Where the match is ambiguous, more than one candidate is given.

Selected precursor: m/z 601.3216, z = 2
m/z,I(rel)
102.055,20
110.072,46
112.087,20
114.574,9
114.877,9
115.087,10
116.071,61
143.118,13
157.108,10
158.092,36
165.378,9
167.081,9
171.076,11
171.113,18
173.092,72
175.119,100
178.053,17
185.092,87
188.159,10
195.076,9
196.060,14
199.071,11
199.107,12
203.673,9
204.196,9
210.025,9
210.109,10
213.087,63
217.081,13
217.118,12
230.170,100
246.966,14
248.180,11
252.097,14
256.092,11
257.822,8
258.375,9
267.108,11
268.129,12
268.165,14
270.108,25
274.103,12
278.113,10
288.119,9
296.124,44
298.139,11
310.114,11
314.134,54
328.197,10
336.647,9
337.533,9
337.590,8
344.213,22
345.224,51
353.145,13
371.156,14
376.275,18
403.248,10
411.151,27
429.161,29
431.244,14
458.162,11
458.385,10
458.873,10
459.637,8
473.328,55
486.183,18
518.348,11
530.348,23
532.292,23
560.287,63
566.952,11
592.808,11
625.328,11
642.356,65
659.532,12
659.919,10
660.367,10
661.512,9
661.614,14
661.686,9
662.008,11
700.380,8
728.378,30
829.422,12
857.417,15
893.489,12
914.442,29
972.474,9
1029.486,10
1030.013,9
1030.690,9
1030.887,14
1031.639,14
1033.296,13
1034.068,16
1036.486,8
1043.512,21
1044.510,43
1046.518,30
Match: (tmt)-NSEPAEGLR
ID confidence: high
Could also be: n/a
Mods: a TMT 6/10/11-plex tag on the N-terminus; Chemical formula: C47[13C]4H85N14[15N]O18; Theoretical neutral mass: 1200.6302 Da; Precursor mass error: -1.3 ppm; Share of listed intensity explained: 37%; Bond coverage: 7 of 8; Taxon: Mus musculus; Precursor neutral mass: 1200.629 Da
Explained peaks: 175.119 = y1, 230.170 = intact tag, 642.356 = y6, 560.287 = b3, 314.134 = SEP internal, 345.224 = y3, 296.124 = SEP-H2O internal, 158.092 = y1-NH3, 728.378 = b5, 914.442 = b7, 532.292 = a3, 344.213 = b1, 102.055 = E immonium, 112.087 = R-NH3 immonium, 857.417 = b6, 431.244 = b2, 829.422 = a6, 298.139 = EPA internal, 592.808 = p-NH3++, 625.328 = y6-NH3, 328.197 = y3-NH3, 403.248 = a2, 157.108 = y1-H2O, 700.380 = a5

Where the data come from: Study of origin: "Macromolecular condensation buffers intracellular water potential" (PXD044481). Source organism: Mus musculus. Conditions of this sample: material: primary lung fibroblasts; tmt channels: control, hypoosmotic, hyperosmotic, low temperature, high temperature (duplicates) mixed in one run. Proteins were proteolysed with trypsin. These are HCD spectra acquired on Q Exactive.